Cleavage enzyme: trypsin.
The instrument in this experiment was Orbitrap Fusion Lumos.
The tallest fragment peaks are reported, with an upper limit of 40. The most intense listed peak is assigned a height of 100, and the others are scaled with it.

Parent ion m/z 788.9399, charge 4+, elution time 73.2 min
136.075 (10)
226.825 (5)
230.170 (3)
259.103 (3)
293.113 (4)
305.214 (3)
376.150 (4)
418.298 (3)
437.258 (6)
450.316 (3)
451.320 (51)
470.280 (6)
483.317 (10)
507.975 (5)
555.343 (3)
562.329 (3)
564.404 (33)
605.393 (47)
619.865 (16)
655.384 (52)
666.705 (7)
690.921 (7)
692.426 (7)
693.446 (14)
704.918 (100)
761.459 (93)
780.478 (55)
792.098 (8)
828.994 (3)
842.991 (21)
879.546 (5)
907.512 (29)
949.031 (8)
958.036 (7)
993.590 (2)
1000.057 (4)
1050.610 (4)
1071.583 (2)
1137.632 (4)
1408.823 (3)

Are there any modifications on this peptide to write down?
Yes. To be listed: a TMTpro tag on the N-terminus, a TMTpro tag on K2 and a TMTpro tag on K21.

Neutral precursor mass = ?
The neutral mass is 3151.730 Da, from (m/z − 1.00728) × 4.

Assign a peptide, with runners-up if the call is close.
(tmtpro)-LK(tmtpro)DGSEAVLYETTSGNVSEIK(tmtpro)
How sure: 0.99

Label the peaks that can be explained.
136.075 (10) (immonium Y)
226.825 (5) (unknown)
230.170 (3) (unknown)
259.103 (3) (int. SGN)
293.113 (4) (int. YE)
305.214 (3) (intact tag)
376.150 (4) (unknown)
418.298 (3) (b1)
437.258 (6) (unknown)
450.316 (3) (unknown)
451.320 (51) (y1)
470.280 (6) (unknown)
483.317 (10) (b3 2+)
507.975 (5) (unknown)
555.343 (3) (b5 2+)
562.329 (3) (unknown)
564.404 (33) (y2)
605.393 (47) (unknown)
619.865 (16) (b6 2+)
655.384 (52) (b7 2+)
666.705 (7) (unknown)
690.921 (7) (unknown)
692.426 (7) (unknown)
693.446 (14) (y3)
704.918 (100) (b8 2+)
761.459 (93) (b9 2+)
780.478 (55) (y4)
792.098 (8) (unknown)
828.994 (3) (unknown)
842.991 (21) (b10 2+)
879.546 (5) (y5)
907.512 (29) (b11 2+)
949.031 (8) (b12-H2O 2+)
958.036 (7) (b12 2+)
993.590 (2) (y6)
1000.057 (4) (unknown)
1050.610 (4) (y7)
1071.583 (2) (b15-H2O 2+)
1137.632 (4) (unknown)
1408.823 (3) (b8)

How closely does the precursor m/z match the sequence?
-4.1 ppm, based on a calculated m/z of 788.9431.